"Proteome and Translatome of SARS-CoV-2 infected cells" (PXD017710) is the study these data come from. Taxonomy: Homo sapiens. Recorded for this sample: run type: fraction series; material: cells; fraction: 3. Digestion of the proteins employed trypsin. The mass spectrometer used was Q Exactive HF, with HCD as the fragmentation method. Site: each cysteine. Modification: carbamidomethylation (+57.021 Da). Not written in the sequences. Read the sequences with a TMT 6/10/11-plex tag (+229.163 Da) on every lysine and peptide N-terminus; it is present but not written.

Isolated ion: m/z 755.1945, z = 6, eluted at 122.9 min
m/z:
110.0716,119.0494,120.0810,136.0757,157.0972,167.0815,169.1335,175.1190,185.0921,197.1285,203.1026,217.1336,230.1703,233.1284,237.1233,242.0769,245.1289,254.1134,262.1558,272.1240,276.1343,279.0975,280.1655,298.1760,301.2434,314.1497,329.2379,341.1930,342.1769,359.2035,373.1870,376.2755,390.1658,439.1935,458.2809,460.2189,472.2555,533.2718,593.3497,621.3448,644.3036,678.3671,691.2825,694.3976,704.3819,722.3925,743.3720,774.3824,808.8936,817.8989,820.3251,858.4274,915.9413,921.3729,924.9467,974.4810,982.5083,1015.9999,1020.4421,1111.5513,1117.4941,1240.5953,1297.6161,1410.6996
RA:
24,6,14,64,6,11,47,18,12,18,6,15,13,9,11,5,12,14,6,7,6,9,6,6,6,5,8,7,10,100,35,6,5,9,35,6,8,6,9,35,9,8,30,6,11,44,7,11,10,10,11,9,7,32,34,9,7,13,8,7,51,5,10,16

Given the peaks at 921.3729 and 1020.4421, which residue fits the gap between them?
With a residue mass of 99.0684, valine (V) matches the gap of 99.0692.

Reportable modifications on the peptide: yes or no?
None to report.

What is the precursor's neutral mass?
Mass (neutral) 4525.123 Da, computed as (m/z − 1.00728) × 6.

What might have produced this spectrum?
VEYTPYEEGLHSVDVTYDGSPVPSSPFQVPVTEGCDPSR, 99%

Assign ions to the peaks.
y1 at 175.12 | y3 at 359.20 | y6 at 691.28 | y7 at 820.33 | y8 at 921.37 | y9 at 1020.44 | y10 at 1117.49 | b1 at 329.24 | b2 at 458.28 | b3 at 621.34 | b4 at 722.39 | b6 at 982.51 | b7 at 1111.55 | b8 at 1240.60 | b9 at 1297.62 | b10 at 1410.70 | b11(2+) at 774.38 | b12(2+) at 817.90 | b14(2+) at 924.95 | b15(2+) at 974.48 | y3-H2O at 341.19 | y3-NH3 at 342.18 | b4-H2O at 704.38 | b12-H2O(2+) at 808.89 | b13-H2O(2+) at 858.43 | b14-H2O(2+) at 915.94 | b16-H2O(2+) at 1016.00 | a1 at 301.24 | a3 at 593.35 | a4 at 694.40 | internal SP-CO at 157.10 | internal SP-H2O at 167.08 | internal PV-CO at 169.13 | internal SP at 185.09 | internal PV at 197.13 | internal PF-CO at 217.13 | internal PF at 245.13 | internal PSS-H2O at 254.11 | internal PSS at 272.12 | internal FQ at 276.13 | internal YD at 279.10 | internal PVT-H2O at 280.17 | internal PVT at 298.18 | internal PFQ at 373.19 | internal PYE at 390.17 | internal HSVD at 439.19 | internal SPFQ at 460.22 | internal PFQV at 472.26 | internal PSSPFQ at 644.30 | immonium H at 110.07 | immonium F at 120.08 | immonium Y at 136.08 | whole tag at 230.17

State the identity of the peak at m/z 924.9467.
The signal at m/z 924.9467 is annotated b14(2+): the first 14 residues (VEYTPYEEGLHSVD), charge 2+.